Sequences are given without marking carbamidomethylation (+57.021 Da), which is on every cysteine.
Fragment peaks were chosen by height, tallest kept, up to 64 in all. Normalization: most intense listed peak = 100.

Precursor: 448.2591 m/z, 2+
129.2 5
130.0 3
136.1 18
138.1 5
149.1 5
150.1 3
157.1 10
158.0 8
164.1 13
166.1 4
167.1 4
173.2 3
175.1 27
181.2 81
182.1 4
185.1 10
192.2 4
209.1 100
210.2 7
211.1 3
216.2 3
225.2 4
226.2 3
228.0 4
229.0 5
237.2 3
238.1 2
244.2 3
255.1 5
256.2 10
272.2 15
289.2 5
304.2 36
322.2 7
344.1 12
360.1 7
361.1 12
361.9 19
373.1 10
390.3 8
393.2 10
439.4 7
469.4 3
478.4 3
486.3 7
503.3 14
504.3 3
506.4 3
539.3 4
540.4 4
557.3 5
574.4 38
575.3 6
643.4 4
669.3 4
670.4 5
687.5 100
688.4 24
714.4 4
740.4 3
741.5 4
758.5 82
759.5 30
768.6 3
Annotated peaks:
  175.1 y_1
  289.2 y_2
  390.3 y_3
  503.3 y_4
  574.4 y_5
  687.5 y_6
  758.5 y_7
  209.1 b_2
  322.2 b_3
  393.2 b_4
  506.4 b_5
  157.1 y_1-H2O
  272.2 y_2-NH3
  486.3 y_4-NH3
  557.3 y_5-NH3
  669.3 y_6-H2O
  670.4 y_6-NH3
  740.4 y_7-H2O
  741.5 y_7-NH3
  181.2 a_2
  304.2 b_3-H2O or b_6^2+
  504.3 y_4 isotope
  575.3 y_5 isotope
  688.4 y_6 isotope
  759.5 y_7 isotope
Peptide call: HALALTNR (confidence 0.99)
Mods: none | Elemental formula: C38H66N14O11 | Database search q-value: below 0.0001 | Source protein: UDP-N-acetylenolpyruvoylglucosamine reductase (murB, A0QQZ3) | Species: Mycolicibacterium smegmatis | Order not fixed by the main ion series: none

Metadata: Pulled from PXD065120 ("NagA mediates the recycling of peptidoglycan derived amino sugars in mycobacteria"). The material is from Mycolicibacterium smegmatis. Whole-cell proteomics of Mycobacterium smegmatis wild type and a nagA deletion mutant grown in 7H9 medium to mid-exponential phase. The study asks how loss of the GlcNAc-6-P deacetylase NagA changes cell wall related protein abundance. Proteolysis was carried out with trypsin. Mass spectrometer used: Orbitrap Fusion. The fragment scans are low resolution (about ±0.5 m/z).